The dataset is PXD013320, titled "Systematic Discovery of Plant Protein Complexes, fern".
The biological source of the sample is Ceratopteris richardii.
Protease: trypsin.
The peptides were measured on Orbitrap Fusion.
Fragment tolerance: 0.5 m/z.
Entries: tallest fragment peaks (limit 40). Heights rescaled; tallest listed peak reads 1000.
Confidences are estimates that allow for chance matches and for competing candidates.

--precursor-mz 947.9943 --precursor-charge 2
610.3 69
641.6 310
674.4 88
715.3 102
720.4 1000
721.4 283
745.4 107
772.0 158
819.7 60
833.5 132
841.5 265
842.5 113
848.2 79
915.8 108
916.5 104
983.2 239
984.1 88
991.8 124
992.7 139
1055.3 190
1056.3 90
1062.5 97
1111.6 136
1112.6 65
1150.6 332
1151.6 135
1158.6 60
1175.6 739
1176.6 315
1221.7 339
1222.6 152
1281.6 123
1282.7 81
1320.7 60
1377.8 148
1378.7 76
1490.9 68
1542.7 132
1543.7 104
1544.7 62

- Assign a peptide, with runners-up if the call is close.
  WAM[Oxidation]LGVAGM[Oxidation]LIPDFLTK
Conf.: 99%

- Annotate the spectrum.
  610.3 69 unassigned
641.6 310 unassigned
674.4 88 b6
715.3 102 unassigned
720.4 1000 y6
721.4 283 y6 iso1
745.4 107 b7
772.0 158 unassigned
819.7 60 y15²⁺
833.5 132 y7
841.5 265 unassigned
842.5 113 unassigned
848.2 79 unassigned
915.8 108 unassigned
916.5 104 unassigned
983.2 239 unassigned
984.1 88 unassigned
991.8 124 unassigned
992.7 139 unassigned
1055.3 190 unassigned
1056.3 90 unassigned
1062.5 97 b10
1111.6 136 unassigned
1112.6 65 unassigned
1150.6 332 y10
1151.6 135 y10 iso1
1158.6 60 b11-NH3
1175.6 739 b11
1176.6 315 b11 iso1
1221.7 339 y11
1222.6 152 y11 iso1
1281.6 123 unassigned
1282.7 81 unassigned
1320.7 60 y12
1377.8 148 y13
1378.7 76 y13 iso1
1490.9 68 y14
1542.7 132 unassigned
1543.7 104 unassigned
1544.7 62 unassigned

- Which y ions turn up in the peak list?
  y6, y7, y10, y11, y12, y13, y14 and y15.

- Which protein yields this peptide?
  Chlorophyll a-b binding protein, chloroplastic (KP509_33G046000, A0A8T2QP77), residues 100 to 116.

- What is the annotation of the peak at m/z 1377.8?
  The ion y13 gives the peak at m/z 1377.8; it corresponds to the last 13 residues (GVAGMLIPDFLTK), charge 1+.

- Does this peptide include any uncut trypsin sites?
  No, none.